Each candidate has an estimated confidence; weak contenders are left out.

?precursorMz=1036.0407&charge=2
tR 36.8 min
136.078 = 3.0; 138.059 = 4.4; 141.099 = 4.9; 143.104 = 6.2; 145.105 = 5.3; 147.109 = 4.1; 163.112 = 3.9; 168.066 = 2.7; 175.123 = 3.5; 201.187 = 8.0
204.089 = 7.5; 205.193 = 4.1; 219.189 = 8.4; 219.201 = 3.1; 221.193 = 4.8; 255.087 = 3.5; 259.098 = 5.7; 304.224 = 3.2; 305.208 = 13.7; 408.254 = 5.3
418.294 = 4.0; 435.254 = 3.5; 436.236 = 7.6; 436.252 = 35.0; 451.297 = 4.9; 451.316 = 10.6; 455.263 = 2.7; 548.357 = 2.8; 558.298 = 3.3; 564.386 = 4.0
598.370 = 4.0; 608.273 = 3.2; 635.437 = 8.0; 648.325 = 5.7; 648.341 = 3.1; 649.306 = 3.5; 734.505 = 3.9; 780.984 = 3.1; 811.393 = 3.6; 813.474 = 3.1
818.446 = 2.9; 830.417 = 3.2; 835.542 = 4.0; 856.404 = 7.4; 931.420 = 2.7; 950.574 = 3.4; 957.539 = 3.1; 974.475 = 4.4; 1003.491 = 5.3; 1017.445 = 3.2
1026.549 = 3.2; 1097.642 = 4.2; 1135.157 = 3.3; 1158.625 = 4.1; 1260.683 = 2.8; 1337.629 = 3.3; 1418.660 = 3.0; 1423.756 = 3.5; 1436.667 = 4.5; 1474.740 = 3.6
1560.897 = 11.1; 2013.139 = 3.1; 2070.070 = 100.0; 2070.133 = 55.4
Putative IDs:
1) [iTRAQ8plex]-MPDYYFDTVALK[iTRAQ8plex], probability 99%
Calculated mass: 2070.0957 Da
Mass error: -13.9 ppm
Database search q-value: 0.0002
Measured neutral mass: 2070.067 Da
Explained peaks: {"Imm-Y": 136.078, "a1": 408.254, "b1": 436.252, "y1": 451.316, "y3": 635.437, "b3": 648.341, "y4": 734.505, "b4": 811.393, "y11^2": 818.446, "y5": 835.542, "y6": 950.574, "b5": 974.475, "y7": 1097.642, "b8": 1337.629, "b9-H2O": 1418.660, "y9": 1423.756, "b9": 1436.667}

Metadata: The sample comes from Arachis hypogaea. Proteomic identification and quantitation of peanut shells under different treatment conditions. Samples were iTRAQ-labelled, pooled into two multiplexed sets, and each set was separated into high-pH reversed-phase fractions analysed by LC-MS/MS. Conditions of this sample: run type: fraction series; material: shell; extract: high-pH reversed-phase peptide fraction; itraq channels: mixed treatment conditions. Cleaved with trypsin. MS instrument: TripleTOF 5600.